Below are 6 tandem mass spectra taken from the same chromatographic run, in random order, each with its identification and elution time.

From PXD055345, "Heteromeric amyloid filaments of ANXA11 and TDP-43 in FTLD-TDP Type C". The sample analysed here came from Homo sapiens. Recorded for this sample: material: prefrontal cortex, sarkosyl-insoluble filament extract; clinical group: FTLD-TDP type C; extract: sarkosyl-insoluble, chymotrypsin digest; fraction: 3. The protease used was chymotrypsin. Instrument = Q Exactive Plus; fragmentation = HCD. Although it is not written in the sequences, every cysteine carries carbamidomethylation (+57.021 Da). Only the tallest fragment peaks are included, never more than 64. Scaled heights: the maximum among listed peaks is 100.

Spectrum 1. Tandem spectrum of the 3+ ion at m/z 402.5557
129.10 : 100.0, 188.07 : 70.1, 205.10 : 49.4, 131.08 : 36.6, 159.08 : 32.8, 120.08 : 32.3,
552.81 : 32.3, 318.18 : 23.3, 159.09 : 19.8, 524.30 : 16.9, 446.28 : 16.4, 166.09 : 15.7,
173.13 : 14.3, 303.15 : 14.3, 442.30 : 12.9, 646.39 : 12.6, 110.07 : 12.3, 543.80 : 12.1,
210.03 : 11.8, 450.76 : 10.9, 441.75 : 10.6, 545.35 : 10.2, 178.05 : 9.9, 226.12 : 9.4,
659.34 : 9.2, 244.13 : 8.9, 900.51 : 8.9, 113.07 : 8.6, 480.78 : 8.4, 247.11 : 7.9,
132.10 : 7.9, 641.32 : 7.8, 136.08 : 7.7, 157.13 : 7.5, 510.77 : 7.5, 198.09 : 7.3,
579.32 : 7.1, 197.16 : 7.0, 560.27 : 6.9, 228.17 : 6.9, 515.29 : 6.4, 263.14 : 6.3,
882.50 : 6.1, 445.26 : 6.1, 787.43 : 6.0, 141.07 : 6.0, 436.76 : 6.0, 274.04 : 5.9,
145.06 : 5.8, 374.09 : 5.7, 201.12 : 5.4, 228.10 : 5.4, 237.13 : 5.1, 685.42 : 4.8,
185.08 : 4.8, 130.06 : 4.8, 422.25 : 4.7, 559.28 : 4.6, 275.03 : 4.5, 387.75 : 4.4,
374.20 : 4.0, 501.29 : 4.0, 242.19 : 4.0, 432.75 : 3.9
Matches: {"TGSADKTVKLW": "99%"}
Peaks accounted for: 131.08 is a2, 141.07 is b2-18, 159.08 is b2, 159.09 is immonium W, 205.10 is y1, 228.10 is b3-18, 318.18 is y2, 387.75 is y6^2, 442.30 is int(TVKL), 445.26 is y7^2, 446.28 is y3, 480.78 is y8^2, 501.29 is b10^2, 515.29 is y9-18^2, 524.30 is y9^2, 543.80 is y10-18^2, 545.35 is y4, 552.81 is y10^2, 560.27 is b6, 646.39 is y5
Eluted at 54.4 min

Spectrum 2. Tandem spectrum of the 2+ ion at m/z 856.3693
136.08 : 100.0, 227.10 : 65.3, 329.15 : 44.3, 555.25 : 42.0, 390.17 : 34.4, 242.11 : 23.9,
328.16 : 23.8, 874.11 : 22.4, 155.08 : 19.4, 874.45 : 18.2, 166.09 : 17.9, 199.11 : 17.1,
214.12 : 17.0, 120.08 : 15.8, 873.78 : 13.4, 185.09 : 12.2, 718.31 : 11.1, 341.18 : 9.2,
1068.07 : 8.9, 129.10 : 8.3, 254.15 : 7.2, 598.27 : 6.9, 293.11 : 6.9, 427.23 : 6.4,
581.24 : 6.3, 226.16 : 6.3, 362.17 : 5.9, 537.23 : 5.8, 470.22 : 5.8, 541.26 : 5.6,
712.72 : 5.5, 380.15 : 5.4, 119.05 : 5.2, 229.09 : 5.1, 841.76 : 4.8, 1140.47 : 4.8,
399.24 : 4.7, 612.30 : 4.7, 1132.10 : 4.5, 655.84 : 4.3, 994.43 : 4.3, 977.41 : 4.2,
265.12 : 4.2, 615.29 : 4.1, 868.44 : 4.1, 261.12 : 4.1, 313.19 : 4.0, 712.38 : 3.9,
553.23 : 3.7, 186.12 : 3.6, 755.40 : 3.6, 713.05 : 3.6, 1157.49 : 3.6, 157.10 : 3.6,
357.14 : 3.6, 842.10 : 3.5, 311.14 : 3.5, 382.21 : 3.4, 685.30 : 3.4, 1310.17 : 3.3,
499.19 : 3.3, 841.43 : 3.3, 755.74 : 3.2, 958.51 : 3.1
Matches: {"VNNVGMSYEYPEYF": "99%"}
Peaks accounted for: 120.08 is immonium F, 129.10 is int(VG-28), 136.08 is immonium Y, 157.10 is int(VG), 166.09 is y1, 186.12 is a2, 199.11 is int(PE-28), 214.12 is b2, 227.10 is int(PE), 229.09 is int(NN), 261.12 is int(YP), 265.12 is int(YE-28), 293.11 is int(YE), 311.14 is b3-17, 328.16 is b3, 329.15 is y2, 380.15 is int(SYE), 390.17 is int(EYP), 399.24 is a4, 427.23 is b4, 537.23 is y4-18, 553.23 is int(YEYP), 555.25 is y4, 598.27 is b6-17, 615.29 is b6, 685.30 is b7-17, 718.31 is y5, 977.41 is b9-17, 994.43 is b9, 1140.47 is b10-17, 1157.49 is b10
Eluted at 94.9 min

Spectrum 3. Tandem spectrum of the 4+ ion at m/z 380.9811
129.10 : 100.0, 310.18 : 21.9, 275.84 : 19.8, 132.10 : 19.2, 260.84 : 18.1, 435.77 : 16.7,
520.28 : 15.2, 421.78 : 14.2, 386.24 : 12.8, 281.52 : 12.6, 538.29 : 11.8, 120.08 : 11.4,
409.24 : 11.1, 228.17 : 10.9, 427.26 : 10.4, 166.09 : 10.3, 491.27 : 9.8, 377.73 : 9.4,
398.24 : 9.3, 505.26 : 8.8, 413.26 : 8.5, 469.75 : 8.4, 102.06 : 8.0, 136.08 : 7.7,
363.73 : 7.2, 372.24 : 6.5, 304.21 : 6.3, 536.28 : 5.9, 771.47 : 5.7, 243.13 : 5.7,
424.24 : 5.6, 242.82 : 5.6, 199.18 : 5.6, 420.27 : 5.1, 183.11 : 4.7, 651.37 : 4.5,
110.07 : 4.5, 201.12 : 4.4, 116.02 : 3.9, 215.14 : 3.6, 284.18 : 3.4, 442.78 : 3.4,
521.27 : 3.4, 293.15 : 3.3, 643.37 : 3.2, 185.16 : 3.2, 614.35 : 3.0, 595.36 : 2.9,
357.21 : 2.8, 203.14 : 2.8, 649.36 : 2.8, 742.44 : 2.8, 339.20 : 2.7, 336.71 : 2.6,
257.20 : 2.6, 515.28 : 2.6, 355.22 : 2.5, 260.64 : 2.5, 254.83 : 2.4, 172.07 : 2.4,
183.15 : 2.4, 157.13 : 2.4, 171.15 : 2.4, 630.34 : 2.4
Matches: {"KKTGKEVVLEVKY": "99%"}
Peaks accounted for: 102.06 is immonium E, 129.10 is b2^2, 136.08 is immonium Y, 215.14 is int(LE-28), 228.17 is int(VK), 243.13 is int(LE), 257.20 is b2, 260.64 is y4-18^2, 293.15 is y2-17, 310.18 is y2, 336.71 is b6^2, 339.20 is int(KEV-18), 357.21 is int(KEV), 377.73 is b7-17^2, 386.24 is b7^2, 398.24 is b4-17, 409.24 is y3, 427.26 is b8-17^2, 435.77 is b8^2, 520.28 is y4-18, 538.29 is y4, 651.37 is y5, 771.47 is b7
Eluted at 37.7 min

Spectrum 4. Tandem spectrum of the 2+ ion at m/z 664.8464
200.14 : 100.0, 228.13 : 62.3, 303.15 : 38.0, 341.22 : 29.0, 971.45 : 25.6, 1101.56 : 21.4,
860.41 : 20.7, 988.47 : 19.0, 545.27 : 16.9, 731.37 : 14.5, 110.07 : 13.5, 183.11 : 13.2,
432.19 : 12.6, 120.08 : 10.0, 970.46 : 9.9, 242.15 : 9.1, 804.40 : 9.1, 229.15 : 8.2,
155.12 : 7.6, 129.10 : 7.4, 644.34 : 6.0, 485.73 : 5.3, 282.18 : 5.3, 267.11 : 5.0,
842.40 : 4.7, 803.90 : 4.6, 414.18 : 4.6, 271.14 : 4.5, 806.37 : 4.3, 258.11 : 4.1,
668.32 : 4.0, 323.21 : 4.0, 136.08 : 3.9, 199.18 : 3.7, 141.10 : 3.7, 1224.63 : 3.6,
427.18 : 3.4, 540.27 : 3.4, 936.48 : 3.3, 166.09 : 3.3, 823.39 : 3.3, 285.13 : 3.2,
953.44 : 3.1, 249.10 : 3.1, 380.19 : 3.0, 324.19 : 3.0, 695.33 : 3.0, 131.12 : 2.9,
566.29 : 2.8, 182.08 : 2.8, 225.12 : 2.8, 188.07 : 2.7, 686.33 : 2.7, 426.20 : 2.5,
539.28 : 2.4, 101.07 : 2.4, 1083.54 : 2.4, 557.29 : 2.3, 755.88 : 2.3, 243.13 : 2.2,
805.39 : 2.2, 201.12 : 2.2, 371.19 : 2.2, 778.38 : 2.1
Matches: {"NLIQESVLEHF": "99%"}
Peaks accounted for: 101.07 is immonium Q, 110.07 is immonium H, 120.08 is immonium F, 166.09 is y1, 200.14 is a2, 225.12 is int(LE-18), 228.13 is b2, 242.15 is int(IQ), 243.13 is int(LE), 249.10 is int(EH-18), 258.11 is int(QE), 267.11 is int(EH), 285.13 is y2-18, 303.15 is y2, 323.21 is b3-18, 324.19 is b3-17, 341.22 is b3, 371.19 is int(IQE), 380.19 is int(LEH), 414.18 is y3-18, 432.19 is y3, 485.73 is y8-18^2, 545.27 is y4, 644.34 is y5, 668.32 is b6-17, 731.37 is y6, 842.40 is y7-18, 860.41 is y7, 970.46 is y8-18, 971.45 is y8-17, 988.47 is y8, 1083.54 is y9-18, 1101.56 is y9
Eluted at 95.4 min

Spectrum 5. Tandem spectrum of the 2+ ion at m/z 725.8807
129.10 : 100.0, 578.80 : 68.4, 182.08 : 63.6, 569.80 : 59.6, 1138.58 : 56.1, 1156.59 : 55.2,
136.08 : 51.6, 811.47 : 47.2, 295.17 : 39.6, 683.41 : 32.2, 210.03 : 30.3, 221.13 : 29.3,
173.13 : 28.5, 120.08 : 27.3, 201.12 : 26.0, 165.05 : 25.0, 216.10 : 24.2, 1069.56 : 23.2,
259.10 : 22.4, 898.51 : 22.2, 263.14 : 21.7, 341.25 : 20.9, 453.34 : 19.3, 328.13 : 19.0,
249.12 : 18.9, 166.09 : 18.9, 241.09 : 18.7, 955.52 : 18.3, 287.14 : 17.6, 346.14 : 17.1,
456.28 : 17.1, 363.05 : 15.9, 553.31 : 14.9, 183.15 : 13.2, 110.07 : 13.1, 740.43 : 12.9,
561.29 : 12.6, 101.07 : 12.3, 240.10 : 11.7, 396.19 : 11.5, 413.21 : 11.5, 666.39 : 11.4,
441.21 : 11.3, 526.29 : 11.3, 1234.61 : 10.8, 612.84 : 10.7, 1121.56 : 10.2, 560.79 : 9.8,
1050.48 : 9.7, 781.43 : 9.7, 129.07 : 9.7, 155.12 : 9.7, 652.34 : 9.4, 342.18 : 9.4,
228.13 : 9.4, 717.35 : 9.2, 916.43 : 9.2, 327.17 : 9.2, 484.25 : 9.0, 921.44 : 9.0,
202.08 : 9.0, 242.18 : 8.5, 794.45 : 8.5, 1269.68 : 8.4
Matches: {"KIVDNLGASGNSLY": "99%"}
Peaks accounted for: 101.07 is int(GA-28), 129.07 is int(GA), 136.08 is immonium Y, 173.13 is int(SL-28), 182.08 is y1, 201.12 is int(SL), 202.08 is int(NS), 216.10 is int(GAS), 228.13 is int(NL), 241.09 is int(SGN-18), 242.18 is b2, 259.10 is int(SGN), 295.17 is y2, 341.25 is b3, 346.14 is int(SGNS), 456.28 is b4, 569.80 is b12-18^2, 578.80 is b12^2, 666.39 is b6-17, 683.41 is b6, 740.43 is b7, 811.47 is b8, 955.52 is b10, 1069.56 is b11, 1138.58 is b12-18, 1156.59 is b12, 1269.68 is b13
Eluted at 67.2 min

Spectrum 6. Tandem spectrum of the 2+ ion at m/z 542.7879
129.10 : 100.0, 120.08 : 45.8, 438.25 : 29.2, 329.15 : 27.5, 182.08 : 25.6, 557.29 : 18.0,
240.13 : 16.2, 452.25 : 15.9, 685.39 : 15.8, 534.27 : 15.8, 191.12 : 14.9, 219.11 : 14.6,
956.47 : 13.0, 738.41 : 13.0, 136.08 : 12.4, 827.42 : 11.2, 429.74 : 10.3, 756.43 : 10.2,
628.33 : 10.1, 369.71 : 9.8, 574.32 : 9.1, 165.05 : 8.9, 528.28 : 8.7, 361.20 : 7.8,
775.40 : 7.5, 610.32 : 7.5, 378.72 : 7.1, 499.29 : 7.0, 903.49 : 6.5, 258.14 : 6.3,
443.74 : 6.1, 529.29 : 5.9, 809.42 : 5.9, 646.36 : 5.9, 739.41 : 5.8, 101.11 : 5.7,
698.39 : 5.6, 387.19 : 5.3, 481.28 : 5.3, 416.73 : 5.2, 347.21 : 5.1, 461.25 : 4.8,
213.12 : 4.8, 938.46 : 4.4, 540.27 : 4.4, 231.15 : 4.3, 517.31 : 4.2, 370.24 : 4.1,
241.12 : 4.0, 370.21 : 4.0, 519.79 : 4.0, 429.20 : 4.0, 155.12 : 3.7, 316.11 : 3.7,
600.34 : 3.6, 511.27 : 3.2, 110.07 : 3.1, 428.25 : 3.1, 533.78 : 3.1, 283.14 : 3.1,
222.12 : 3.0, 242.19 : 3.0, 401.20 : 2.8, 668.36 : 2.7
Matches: {"KEEGLKAFY": "99%"}
Peaks accounted for: 101.11 is a1, 120.08 is immonium F, 136.08 is immonium Y, 182.08 is y1, 191.12 is int(AF-28), 219.11 is int(AF), 240.13 is b2-18, 241.12 is b2-17, 242.19 is int(LK), 258.14 is b2, 316.11 is int(EEG), 329.15 is y2, 347.21 is int(KAF), 369.71 is b7-18^2, 370.21 is b7-17^2, 370.24 is int(GLKA), 378.72 is b7^2, 387.19 is b3, 428.25 is int(EGLK), 429.20 is int(EEGL), 443.74 is b8-17^2, 452.25 is b8^2, 528.28 is y4, 533.78 is precursor-18^2, 534.27 is precursor-17^2, 540.27 is b5-17, 557.29 is b5, 668.36 is b6-17, 685.39 is b6, 698.39 is y6, 738.41 is b7-18, 756.43 is b7, 809.42 is y7-18, 827.42 is y7, 903.49 is b8, 938.46 is y8-18, 956.47 is y8
Eluted at 50.5 min